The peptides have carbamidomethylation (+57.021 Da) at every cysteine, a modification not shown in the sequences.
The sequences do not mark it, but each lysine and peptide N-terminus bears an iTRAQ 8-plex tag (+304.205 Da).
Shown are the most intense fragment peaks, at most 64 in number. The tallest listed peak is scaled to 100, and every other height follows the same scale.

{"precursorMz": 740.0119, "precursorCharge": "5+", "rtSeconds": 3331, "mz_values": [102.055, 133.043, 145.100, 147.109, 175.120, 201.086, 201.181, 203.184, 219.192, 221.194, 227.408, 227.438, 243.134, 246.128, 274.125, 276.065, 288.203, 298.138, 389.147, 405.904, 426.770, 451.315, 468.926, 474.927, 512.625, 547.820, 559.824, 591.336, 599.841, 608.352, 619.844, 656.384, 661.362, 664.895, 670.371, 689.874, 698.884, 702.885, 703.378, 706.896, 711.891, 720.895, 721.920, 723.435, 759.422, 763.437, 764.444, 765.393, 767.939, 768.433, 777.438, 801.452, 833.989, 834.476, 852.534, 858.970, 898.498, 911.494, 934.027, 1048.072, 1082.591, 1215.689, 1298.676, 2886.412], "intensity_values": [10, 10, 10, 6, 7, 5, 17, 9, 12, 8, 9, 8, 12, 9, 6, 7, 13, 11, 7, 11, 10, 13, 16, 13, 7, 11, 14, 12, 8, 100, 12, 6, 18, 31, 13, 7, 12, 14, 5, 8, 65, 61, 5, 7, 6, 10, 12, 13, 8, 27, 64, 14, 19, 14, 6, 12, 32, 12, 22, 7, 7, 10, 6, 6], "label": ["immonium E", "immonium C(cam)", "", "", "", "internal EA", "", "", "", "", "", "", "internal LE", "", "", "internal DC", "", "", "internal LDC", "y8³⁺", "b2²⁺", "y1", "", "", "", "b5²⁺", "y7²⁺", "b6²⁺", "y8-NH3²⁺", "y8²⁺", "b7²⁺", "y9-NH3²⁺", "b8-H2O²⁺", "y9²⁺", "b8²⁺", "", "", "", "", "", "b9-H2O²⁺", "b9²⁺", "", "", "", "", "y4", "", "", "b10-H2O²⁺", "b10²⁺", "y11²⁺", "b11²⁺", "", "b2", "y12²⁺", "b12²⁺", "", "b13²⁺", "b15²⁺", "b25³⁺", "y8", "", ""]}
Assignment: KDGNASGTTLLEALDCILPPTRPTDK
Match probability: 99%
Also possible: none found
Modifications: only the fixed ones
Formula: C139[13C]21H271N42[15N]3O51S
Monoisotopic mass: 3695.0332 Da
Precursor mass error: -2.7 ppm
Matched intensity: 69%
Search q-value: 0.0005

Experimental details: The sample is from Capra hircus. Experimental condition: strain: Anhui white goat; material: ovary; itraq mix: prepubertal and pubertal ovaries. Protease: trypsin. What were the spectra measured on? Q Exactive HF.